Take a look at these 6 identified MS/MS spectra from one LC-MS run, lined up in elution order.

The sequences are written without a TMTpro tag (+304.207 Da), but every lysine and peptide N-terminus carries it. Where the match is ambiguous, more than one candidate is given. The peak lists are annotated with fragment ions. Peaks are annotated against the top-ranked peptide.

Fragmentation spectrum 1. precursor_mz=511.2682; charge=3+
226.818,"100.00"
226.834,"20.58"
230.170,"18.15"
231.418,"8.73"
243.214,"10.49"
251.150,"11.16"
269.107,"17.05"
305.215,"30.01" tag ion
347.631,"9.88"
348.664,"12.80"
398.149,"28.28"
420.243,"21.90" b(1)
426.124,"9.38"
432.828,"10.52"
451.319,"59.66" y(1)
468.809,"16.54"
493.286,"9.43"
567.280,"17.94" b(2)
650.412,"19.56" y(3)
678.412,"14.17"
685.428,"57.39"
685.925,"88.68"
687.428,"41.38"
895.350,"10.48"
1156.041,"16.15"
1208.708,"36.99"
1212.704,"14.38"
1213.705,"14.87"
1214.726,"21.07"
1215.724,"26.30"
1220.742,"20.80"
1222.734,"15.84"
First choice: DM[Oxidation]EADAQK
Estimated confidence: probable
Other contenders: n/a
Explained intensity: 18%

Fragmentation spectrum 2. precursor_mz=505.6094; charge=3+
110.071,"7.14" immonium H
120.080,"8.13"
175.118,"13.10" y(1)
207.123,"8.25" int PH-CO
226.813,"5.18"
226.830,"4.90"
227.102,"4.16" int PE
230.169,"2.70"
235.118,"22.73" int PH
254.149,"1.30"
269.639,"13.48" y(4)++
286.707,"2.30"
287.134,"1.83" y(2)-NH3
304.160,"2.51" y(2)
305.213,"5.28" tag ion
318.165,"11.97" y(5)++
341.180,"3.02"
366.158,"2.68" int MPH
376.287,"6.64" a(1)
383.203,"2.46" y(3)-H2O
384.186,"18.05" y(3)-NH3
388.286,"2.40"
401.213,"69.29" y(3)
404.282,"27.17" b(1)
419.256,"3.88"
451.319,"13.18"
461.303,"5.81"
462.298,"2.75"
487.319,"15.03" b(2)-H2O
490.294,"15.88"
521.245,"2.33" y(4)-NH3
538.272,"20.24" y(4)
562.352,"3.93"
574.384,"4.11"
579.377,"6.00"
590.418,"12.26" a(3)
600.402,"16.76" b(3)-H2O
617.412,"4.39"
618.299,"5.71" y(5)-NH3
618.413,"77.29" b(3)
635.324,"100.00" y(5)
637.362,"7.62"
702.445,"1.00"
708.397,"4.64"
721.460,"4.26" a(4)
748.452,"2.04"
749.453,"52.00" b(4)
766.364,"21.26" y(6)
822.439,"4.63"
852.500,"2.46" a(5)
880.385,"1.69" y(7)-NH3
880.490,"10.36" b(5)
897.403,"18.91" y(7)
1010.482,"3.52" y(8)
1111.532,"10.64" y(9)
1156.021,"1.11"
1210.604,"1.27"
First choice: VTIMMPHPER
Estimated confidence: secure
Other contenders: n/a
Explained intensity: 84%

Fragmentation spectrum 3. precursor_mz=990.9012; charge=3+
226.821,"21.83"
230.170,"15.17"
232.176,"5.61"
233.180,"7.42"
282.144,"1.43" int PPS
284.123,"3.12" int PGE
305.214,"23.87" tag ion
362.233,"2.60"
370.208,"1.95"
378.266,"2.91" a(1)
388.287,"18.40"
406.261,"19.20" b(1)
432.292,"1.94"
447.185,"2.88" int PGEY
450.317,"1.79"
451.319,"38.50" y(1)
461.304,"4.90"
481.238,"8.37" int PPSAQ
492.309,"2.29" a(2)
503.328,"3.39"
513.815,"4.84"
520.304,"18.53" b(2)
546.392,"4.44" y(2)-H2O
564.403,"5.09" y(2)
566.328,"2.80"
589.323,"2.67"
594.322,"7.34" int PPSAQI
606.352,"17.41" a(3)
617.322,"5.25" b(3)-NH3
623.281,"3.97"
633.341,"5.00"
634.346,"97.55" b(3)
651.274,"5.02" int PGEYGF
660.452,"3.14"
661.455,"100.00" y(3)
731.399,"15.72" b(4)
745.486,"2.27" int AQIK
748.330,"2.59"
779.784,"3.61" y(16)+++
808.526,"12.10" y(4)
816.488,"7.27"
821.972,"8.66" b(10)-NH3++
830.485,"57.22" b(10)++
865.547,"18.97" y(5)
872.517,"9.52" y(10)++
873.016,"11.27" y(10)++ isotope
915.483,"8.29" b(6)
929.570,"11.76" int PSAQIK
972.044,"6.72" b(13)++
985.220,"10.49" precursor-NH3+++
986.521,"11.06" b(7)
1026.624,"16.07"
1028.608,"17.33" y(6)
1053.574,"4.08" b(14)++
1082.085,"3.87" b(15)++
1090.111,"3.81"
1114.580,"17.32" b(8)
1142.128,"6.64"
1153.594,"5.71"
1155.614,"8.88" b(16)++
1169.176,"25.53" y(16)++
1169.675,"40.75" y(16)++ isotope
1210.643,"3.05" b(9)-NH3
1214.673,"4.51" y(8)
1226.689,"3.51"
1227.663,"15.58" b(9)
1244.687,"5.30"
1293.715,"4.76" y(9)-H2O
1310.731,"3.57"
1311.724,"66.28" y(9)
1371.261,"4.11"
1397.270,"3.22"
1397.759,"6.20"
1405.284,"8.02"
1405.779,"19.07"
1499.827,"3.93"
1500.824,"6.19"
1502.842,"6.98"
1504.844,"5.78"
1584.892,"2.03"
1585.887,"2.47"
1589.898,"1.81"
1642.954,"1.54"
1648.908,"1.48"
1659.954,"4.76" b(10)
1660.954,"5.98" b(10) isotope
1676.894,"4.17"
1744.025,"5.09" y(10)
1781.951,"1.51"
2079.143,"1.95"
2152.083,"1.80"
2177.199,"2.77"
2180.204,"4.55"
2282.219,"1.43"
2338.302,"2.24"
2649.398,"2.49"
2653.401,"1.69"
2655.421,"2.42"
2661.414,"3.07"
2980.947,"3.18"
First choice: TNNPPSAQIKPGEYGFPLK
Estimated confidence: secure
Other contenders: n/a
Explained intensity: 74%

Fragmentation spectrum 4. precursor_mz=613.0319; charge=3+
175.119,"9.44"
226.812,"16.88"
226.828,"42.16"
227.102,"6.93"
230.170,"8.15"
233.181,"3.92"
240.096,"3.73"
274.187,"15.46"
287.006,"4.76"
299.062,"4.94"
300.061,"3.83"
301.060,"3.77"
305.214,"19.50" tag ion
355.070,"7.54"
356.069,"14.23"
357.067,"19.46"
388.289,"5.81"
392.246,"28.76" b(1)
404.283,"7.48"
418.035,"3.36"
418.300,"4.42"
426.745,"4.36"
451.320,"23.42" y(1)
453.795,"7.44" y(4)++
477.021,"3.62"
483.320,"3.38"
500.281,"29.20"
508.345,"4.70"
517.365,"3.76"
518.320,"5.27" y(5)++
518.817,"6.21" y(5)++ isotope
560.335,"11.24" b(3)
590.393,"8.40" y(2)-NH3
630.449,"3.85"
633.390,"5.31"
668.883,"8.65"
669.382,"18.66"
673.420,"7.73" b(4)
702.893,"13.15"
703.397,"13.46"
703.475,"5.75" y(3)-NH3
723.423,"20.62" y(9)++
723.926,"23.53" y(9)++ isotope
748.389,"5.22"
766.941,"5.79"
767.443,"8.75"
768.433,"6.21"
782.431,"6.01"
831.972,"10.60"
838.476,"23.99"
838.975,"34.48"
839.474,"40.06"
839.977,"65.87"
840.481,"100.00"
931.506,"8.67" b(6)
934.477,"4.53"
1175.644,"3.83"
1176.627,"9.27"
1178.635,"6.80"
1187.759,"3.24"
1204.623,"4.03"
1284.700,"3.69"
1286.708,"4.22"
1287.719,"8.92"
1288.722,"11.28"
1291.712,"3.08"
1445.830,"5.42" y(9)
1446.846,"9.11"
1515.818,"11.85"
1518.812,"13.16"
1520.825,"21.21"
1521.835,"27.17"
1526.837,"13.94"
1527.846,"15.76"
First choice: SPAIEEWLRK
Estimated confidence: probable
Other contenders: n/a
Explained intensity: 19%

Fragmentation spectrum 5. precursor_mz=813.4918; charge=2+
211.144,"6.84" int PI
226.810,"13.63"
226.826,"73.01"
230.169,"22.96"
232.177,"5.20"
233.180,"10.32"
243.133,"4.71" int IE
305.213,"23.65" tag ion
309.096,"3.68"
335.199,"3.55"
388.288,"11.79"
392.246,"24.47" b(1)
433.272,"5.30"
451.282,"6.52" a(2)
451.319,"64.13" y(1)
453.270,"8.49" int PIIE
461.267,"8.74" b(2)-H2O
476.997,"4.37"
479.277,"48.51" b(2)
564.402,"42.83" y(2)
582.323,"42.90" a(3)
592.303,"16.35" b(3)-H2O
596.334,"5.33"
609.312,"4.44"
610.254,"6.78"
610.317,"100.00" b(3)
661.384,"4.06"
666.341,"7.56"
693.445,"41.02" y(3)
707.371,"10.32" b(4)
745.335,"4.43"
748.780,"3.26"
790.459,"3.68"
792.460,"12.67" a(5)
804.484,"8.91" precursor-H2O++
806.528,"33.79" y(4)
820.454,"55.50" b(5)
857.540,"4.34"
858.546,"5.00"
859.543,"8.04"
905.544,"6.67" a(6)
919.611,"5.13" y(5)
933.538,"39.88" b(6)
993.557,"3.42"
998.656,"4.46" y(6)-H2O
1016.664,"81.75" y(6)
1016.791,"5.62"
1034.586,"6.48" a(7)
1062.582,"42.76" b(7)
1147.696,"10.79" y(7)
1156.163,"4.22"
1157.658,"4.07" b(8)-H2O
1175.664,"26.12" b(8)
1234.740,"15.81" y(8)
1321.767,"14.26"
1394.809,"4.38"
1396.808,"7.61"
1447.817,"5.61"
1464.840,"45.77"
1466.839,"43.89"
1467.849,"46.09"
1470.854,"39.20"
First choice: SSMPIIELK
Estimated confidence: secure
Other contenders: n/a
Explained intensity: 65%

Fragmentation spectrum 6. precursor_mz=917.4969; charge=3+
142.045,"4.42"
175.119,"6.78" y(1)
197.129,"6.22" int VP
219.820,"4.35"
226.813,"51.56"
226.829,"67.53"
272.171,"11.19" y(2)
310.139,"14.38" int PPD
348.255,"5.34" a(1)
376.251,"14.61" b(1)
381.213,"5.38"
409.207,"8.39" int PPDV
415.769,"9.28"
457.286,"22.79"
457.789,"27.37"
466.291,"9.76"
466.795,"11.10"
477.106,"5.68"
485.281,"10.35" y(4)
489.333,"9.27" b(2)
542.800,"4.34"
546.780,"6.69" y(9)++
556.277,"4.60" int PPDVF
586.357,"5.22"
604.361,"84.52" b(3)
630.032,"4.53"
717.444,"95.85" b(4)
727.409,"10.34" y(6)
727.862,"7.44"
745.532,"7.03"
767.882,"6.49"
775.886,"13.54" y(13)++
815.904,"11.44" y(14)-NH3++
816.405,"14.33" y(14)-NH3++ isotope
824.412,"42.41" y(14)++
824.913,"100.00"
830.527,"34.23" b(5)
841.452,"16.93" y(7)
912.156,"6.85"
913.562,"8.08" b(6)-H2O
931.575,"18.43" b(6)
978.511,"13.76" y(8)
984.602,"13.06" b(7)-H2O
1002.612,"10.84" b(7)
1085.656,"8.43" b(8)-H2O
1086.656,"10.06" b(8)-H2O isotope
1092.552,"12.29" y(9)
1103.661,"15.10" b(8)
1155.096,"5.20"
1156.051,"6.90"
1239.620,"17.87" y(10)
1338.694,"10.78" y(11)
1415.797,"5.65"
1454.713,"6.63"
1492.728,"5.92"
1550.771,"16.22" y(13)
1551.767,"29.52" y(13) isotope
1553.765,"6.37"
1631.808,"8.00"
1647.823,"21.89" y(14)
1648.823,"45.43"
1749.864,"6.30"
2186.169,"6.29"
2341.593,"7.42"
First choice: ALDILTATPPDVFNHNLENVPR
Estimated confidence: secure
Other contenders: n/a
Explained intensity: 57%

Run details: For digestion, trypsin was used. Measurements were performed with Orbitrap Fusion Lumos as the instrument.